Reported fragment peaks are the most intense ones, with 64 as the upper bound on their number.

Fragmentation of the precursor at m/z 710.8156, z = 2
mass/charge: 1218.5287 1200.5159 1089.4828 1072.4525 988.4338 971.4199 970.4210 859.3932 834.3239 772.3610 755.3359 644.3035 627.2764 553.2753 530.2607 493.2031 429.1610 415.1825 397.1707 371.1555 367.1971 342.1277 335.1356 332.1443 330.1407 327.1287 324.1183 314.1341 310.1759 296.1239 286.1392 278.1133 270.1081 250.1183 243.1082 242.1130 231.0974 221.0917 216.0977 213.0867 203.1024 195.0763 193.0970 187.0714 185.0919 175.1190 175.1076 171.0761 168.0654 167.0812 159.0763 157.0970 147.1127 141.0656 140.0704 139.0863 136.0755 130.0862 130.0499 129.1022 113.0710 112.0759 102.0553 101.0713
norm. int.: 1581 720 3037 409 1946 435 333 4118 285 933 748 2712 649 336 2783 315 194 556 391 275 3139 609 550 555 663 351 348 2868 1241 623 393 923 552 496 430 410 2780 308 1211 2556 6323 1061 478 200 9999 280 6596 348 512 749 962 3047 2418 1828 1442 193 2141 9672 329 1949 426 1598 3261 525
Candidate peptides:
1) TTETESQNYGYK, 0.99
PTMs: none
Elemental formula: C60H89N15O25
Bond coverage: 10 of 11
Specificity: one end was not made by the enzyme
Stretches of unproven order: none
Labelled peaks:
- immonium Q, 101.0713
- immonium E, 102.0553
- y1-18, 129.1022
- y1-17, 130.0862
- immonium Y, 136.0755
- y1, 147.1127
- a2, 175.1076
- b2-18, 185.0919
- internal-YG-28, 193.0970
- b2, 203.1024
- internal-TE-18, 213.0867
- internal-SQ, 216.0977
- internal-YG, 221.0917
- internal-TE, 231.0974
- internal-QN, 243.1082
- internal-NY-28, 250.1183
- internal-NY, 278.1133
- y2, 310.1759
- b3-18, 314.1341
- internal-SQN, 330.1407
- b3, 332.1443
- internal-NYG, 335.1356
- y3, 367.1971
- b4-18, 415.1825
- internal-SQNY, 493.2031
- y4, 530.2607
- y5-17, 627.2764
- y5, 644.3035
- y6-17, 755.3359
- y6, 772.3610
- y7, 859.3932
- y8-18, 970.4210
- y8, 988.4338
- y9-17, 1072.4525
- y9, 1089.4828
- y10-18, 1200.5159
- y10, 1218.5287

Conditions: In terms of species, the sample is from Synechococcus elongatus PCC 7942 = FACHB-805. Digestion of the proteins employed trypsin. MS/MS acquired on Q Exactive.